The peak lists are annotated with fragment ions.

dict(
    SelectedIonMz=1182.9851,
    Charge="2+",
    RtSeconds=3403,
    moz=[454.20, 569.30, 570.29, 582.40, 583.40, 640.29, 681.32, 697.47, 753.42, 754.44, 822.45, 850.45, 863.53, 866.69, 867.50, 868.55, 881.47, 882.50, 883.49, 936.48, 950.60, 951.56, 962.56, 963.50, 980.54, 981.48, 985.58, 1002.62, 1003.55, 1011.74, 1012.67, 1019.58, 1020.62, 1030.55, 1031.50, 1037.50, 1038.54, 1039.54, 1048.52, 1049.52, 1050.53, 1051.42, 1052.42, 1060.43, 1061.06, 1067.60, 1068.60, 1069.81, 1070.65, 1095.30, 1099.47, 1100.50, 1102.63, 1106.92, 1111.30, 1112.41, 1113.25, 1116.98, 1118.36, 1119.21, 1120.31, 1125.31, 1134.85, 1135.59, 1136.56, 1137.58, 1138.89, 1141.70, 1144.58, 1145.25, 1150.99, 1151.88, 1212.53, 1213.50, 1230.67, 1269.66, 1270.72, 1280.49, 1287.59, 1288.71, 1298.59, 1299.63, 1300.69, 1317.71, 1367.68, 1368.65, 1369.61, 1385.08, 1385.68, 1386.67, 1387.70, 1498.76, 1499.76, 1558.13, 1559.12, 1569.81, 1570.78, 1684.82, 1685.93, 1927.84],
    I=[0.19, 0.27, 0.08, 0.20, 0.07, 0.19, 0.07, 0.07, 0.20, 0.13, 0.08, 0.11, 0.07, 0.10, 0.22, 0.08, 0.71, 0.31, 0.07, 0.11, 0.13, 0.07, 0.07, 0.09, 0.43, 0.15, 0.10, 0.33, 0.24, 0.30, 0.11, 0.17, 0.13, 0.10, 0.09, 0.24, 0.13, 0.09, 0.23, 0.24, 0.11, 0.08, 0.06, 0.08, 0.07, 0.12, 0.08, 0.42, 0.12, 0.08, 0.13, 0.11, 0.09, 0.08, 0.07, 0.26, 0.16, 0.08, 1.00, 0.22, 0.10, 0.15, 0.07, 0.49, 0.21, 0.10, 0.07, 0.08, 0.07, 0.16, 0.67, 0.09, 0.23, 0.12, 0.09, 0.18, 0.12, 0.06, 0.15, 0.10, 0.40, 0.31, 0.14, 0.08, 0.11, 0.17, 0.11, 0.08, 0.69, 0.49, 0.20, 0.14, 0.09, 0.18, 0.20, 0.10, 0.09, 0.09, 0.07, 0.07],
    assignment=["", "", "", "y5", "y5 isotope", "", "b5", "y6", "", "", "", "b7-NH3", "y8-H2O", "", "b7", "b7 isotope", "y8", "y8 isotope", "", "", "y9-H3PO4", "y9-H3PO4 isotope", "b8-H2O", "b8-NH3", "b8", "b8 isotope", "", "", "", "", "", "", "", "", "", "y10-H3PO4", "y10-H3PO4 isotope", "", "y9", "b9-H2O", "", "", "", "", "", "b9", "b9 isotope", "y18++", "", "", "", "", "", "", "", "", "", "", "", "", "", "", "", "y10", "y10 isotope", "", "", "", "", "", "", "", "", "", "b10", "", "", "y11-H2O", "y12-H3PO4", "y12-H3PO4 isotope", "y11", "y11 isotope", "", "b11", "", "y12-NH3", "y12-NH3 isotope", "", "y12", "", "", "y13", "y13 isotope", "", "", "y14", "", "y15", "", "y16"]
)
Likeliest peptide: INPIY(+79.97)DALSYSS(+79.97)PSDSYQGK, fairly high; or INPIY(+79.97)DALSYSSPS(+79.97)DSYQGK, very low
PTMs: phosphorylation on Y5 and phosphorylation on S12 | Theoretical neutral mass: 2363.9600 Da | Error: -1.8 ppm | Explained intensity: 44% | Bonds covered: 12 of 19 | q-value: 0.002 | From protein: Nectin-2 (NECTIN2, Q92692) | Location: 509-528 | Protein's organism: Homo sapiens | Precursor neutral mass: 2363.956 Da

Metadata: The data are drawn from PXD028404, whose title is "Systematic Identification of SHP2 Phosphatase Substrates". Sample organism: Homo sapiens. Conditions of this sample: strain: HEK293 SHP2 knockout; material: cells; genotype: wild-type SHP2; treatment: EGF. The digesting enzyme was trypsin. Instrument: LTQ Orbitrap Velos; fragmentation: CID. The fragment scans are low resolution (about ±0.5 m/z).